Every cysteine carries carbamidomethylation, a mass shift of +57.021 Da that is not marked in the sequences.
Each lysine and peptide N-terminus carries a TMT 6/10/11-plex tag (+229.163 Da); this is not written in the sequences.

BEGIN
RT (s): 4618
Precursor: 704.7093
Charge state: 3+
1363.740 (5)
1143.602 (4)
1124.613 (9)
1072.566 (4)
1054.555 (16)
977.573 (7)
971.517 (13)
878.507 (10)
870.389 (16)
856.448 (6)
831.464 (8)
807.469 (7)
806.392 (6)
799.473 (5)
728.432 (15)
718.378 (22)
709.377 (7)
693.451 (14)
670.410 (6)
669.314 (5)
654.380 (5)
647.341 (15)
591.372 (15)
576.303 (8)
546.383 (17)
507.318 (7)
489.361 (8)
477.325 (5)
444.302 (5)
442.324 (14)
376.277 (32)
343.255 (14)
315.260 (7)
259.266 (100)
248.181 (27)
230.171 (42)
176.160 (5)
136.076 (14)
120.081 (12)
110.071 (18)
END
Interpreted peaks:
  110.071 imm(H)
  120.081 imm(F)
  230.171 intact tag
  376.277 y(1)+
  444.302 b(2)+
  507.318 y(2)+
  591.372 b(3)+
  709.377 y(4)+
  728.432 b(4)+
  799.473 b(5)+
  856.448 y(5)+
  971.517 b(7)+
  1054.555 b(8)-H2O+
  1072.566 b(8)+
  1143.602 b(9)+
Assignment: TIFHAGDTALFSDMK (near certain, 98%)
Explained intensity: 36%
Cleavages seen: 11 of 14
From protein: UPF0173 metal-dependent hydrolase YtkL (ytkL, Q795U4)
Residues: 137-151
Order not shown by the fragments: T1-I2, G6-D7, S12-D13

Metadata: Sample: Bacillus subtilis PY79. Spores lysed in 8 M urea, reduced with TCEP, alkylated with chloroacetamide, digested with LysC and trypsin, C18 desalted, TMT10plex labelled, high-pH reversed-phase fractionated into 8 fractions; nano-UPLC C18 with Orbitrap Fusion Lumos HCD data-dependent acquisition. Recorded for this sample: strain: PY79; material: mature spores; extract: high pH reversed-phase peptide fraction; fraction: 6. The protein sample was treated with trypsin for digestion.